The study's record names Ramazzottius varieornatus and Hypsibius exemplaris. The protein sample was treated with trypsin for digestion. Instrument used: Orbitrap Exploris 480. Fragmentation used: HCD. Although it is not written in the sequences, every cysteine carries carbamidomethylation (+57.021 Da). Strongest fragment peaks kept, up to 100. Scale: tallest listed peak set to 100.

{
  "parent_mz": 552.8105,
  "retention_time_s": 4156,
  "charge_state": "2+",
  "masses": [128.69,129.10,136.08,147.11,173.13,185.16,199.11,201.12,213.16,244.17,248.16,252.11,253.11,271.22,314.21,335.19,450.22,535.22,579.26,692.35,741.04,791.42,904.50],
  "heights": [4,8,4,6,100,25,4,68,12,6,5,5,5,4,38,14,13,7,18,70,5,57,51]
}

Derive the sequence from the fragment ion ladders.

Precursor record: m/z 552.8105 | charge 2+ | neutral mass 1103.606 Da.

y series, read from the C-terminus, starting from water plus a proton (19.018):
y1 147.11: +128.09 = K
y2 248.16: +101.05 = T
y3 335.19: +87.03 = S
y4 450.22: +115.03 = D
y5 579.26: +129.04 = E
y6 692.35: +113.09 = L/I
y7 791.42: +99.07 = V
y8 904.50: +113.08 = L/I
End of the y ladder to MH+: 200.11 = a gap that could be L/I + S, or T + V

Series: b; read from: N-terminus; start: a proton (1.007):
b2 201.12: +200.11 = a gap that could be L/I + S, or T + V
b3 314.21: +113.09 = L/I

Combined: [200.11]LVLEDSTK. These steps give only the mass of each gap. Leu and Ile weigh the same, so both are written L.

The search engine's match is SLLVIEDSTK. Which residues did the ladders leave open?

- SL: calculated 200.116, observed 200.11
The peptide's calculated mass is 1103.607 Da.

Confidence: 99%
Interpreted peaks:
y1-H2O	129.10
y1	147.11
a2	173.13
internal-LV-CO	185.16
b2	201.12
internal-LV	213.16
y2	248.16
b3	314.21
y3	335.19
y4	450.22
y5	579.26
y6	692.35
y7	791.42
y8	904.50